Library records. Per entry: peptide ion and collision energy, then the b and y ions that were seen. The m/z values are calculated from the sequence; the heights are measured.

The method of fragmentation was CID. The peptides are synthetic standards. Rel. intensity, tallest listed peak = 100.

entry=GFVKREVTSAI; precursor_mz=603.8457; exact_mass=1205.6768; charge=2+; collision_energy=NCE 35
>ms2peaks
203.139; I=4 y2
205.097; I=8 b2
290.171; I=4 y3
304.166; I=5 b3
359.206; I=3 b6 2+
391.219; I=9 y4
408.740; I=9 b7 2+
432.261; I=2 b4
452.267; I=15 y8 2+
459.264; I=19 b8 2+
490.287; I=31 y5
501.801; I=28 y9 2+
502.780; I=34 b9 2+
538.298; I=100 b10 2+
575.335; I=39 y10 2+
588.362; I=10 b5
717.404; I=10 b6
775.431; I=21 y7
816.473; I=44 b7
903.526; I=17 y8
917.520; I=9 b8
1002.594; I=4 y9
1004.552; I=5 b9
1075.589; I=5 b10

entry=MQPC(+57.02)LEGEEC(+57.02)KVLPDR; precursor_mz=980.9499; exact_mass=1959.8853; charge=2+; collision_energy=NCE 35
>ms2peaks
387.199; I=7 y3
500.283; I=10 y4
599.351; I=4 y5
727.446; I=2 y6
759.316; I=2 b6
816.338; I=2 b7
851.400; I=100 y14 2+
887.477; I=4 y7
915.430; I=1 y15 2+
945.380; I=5 b8
1016.519; I=3 y8
1074.423; I=2 b9
1202.583; I=12 y10
1331.626; I=5 y11
1362.549; I=1 b11
1444.710; I=4 y12
1461.617; I=6 b12
1574.701; I=7 b13
1701.793; I=9 y14
1786.781; I=3 b15

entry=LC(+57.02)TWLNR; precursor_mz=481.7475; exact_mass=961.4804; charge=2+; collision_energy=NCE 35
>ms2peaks
175.119; I=3 y1
274.122; I=31 b2
289.162; I=7 y2
345.190; I=2 y5 2+
375.170; I=6 b3
402.246; I=13 y3
425.205; I=10 y6 2+
561.249; I=4 b4
588.325; I=21 y4
674.333; I=4 b5
689.373; I=100 y5
788.376; I=1 b6
849.404; I=4 y6

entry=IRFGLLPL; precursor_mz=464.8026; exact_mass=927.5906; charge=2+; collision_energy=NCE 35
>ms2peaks
229.155; I=77 y2
270.192; I=6 b2
342.239; I=10 y3
399.255; I=19 b7 2+
455.323; I=4 y4
587.366; I=10 b5
659.413; I=7 y6
700.450; I=100 b6

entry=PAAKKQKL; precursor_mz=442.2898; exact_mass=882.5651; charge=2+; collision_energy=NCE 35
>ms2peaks
169.097; I=11 b2
240.134; I=9 b3
260.197; I=5 y2
358.245; I=7 y6 2+
368.229; I=14 b4
376.742; I=100 b7 2+
388.255; I=4 y3
393.763; I=19 y7 2+
496.324; I=5 b5
516.350; I=9 y4
624.383; I=4 b6
644.445; I=11 y5
715.482; I=19 y6
752.478; I=3 b7
786.520; I=5 y7

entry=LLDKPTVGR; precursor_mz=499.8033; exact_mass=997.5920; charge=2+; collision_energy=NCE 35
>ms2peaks
175.119; I=15 y1
227.175; I=9 b2
232.140; I=2 y2
329.206; I=15 y6 2+
342.202; I=17 b3
386.719; I=61 y7 2+
412.747; I=4 b8 2+
432.257; I=4 y4
443.261; I=20 y8 2+
470.297; I=6 b4
529.309; I=100 y5
657.404; I=13 y6
772.431; I=30 y7

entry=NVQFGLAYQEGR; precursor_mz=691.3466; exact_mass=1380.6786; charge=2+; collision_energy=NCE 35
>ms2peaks
214.119; I=6 b2
232.140; I=8 y2
342.177; I=24 b3
361.183; I=17 y3
362.175; I=2 y6 2+
489.246; I=69 b4
546.267; I=8 b5
584.791; I=95 y10 2+
634.325; I=7 y11 2+
652.305; I=76 y5
659.351; I=38 b6
723.342; I=80 y6
730.388; I=31 b7
836.426; I=20 y7
893.452; I=100 b8
1021.510; I=12 b9
1040.516; I=74 y9
1150.553; I=12 b10
1168.575; I=38 y10
1207.574; I=4 b11

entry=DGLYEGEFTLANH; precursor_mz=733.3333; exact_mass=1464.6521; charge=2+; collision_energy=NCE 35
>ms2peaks
270.120; I=5 y2
286.140; I=10 b3
341.157; I=15 y3
351.682; I=3 y6 2+
416.203; I=2 y7 2+
449.203; I=12 b4
454.241; I=20 y4
509.235; I=2 y9 2+
555.289; I=28 y5
578.246; I=23 b5
590.767; I=18 y10 2+
635.267; I=8 b6
647.309; I=19 y11 2+
675.820; I=16 y12 2+
702.357; I=66 y6
764.310; I=14 b7
831.400; I=18 y7
888.421; I=100 y8
911.378; I=18 b8
1012.426; I=16 b9
1017.464; I=64 y9
1125.510; I=12 b10
1180.527; I=28 y10
1196.547; I=8 b11
1293.611; I=3 y11
1310.590; I=9 b12

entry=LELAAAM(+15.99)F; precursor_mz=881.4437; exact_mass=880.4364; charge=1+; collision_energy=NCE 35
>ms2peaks
313.122; I=7 y2
356.218; I=4 b3
384.159; I=12 y3
427.255; I=3 b4
455.196; I=15 y4
498.292; I=16 b5
526.233; I=16 y5
569.329; I=54 b6
639.317; I=43 y6
716.365; I=100 b7
768.360; I=4 y7

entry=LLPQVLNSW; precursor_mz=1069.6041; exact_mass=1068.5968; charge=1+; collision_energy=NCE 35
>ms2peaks
519.256; I=1 y4
551.355; I=10 b5
618.325; I=4 y5
664.439; I=14 b6
778.482; I=8 b7
843.436; I=100 y7
865.514; I=12 b8